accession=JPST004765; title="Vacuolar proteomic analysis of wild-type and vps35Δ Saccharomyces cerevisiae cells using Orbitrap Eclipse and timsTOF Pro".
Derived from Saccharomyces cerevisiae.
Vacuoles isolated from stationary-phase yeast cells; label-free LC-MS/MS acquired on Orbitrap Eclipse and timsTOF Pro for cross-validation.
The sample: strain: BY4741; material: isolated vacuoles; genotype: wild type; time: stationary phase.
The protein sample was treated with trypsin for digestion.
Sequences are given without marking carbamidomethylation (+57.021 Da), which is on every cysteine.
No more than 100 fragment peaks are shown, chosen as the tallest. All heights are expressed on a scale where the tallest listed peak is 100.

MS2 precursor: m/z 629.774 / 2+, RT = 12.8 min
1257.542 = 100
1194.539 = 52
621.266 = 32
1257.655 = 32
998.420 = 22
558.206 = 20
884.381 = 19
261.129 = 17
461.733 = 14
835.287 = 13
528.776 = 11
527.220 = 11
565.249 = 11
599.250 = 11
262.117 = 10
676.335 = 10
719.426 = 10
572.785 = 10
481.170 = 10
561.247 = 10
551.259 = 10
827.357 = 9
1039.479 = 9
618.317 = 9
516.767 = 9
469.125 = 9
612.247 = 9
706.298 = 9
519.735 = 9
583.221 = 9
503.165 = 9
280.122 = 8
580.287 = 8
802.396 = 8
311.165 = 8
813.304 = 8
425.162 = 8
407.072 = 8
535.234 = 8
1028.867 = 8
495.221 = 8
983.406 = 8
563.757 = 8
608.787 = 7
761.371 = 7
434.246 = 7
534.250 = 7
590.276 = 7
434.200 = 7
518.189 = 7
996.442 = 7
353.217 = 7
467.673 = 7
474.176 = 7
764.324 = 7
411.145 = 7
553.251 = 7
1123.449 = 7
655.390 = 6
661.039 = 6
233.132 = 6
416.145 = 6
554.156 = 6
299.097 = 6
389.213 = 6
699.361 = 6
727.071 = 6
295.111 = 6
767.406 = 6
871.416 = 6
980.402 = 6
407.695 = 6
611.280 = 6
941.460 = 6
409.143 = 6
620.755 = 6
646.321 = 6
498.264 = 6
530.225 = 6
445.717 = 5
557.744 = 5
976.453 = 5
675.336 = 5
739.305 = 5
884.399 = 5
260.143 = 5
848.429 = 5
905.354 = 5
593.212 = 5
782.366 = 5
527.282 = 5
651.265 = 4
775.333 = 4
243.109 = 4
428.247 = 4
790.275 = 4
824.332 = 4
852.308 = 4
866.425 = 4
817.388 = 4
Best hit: M(+15.99)LNGSEDWYK
Estimated confidence: good
Close rivals: none
Modifications: oxidation on M1
Chemical formula: C55H79N13O19S
Calculated mass: 1257.5336 Da
Intensity explained: 12%
Bonds covered: 4 of 9
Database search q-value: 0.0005
Observed mass: 1257.533 Da
Fragment ions: 621.266 -> parent-NH3^2; 998.420 -> y8; 884.381 -> y7; 261.129 -> b2; 827.357 -> y6; 233.132 -> a2; 980.402 -> y8-H2O; 611.280 -> y4